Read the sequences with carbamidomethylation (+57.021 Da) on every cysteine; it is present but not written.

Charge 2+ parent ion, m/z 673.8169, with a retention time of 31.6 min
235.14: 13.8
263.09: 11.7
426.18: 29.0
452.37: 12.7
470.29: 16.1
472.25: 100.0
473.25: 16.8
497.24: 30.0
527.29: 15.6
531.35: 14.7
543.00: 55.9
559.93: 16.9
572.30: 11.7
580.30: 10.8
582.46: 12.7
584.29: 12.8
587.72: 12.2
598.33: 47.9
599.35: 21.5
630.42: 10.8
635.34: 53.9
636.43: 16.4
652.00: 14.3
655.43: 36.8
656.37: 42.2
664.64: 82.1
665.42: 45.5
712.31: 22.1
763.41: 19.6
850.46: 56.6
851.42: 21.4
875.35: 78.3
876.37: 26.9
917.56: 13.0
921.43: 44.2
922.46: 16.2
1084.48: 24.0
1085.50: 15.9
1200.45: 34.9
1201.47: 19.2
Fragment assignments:
472.25 → y4
664.64 → parent-H2O++
875.35 → b7
850.46 → y7
543.00 → y9++
635.34 → y5
921.43 → y8
1200.45 → b10
497.24 → b4
426.18 → b3
876.37 → b7 iso1
1084.48 → y9 or b9-NH3
712.31 → b6
851.42 → y7 iso1
763.41 → y6
1201.47 → b10 iso1
473.25 → y4 iso1
636.43 → y5 iso1
922.46 → y8 iso1
235.14 → a2
584.29 → b5
452.37 → y8-H2O++
263.09 → b2
Matches:
1) DFYASQYPEVK | 99%
Chemical formula: C63H87N13O20; Monoisotopic mass: 1345.6190 Da; Error: +0.2 ppm; Residues the ladder does not order: D1-F2, P8-V10

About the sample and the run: Sample details: run type: standard; material: synthetic tryptic peptide pool. Precursors were fragmented using CID; instrument: Orbitrap Fusion ETD. The fragment scans are low resolution (about ±0.5 m/z). Origin: chemical peptide synthesis.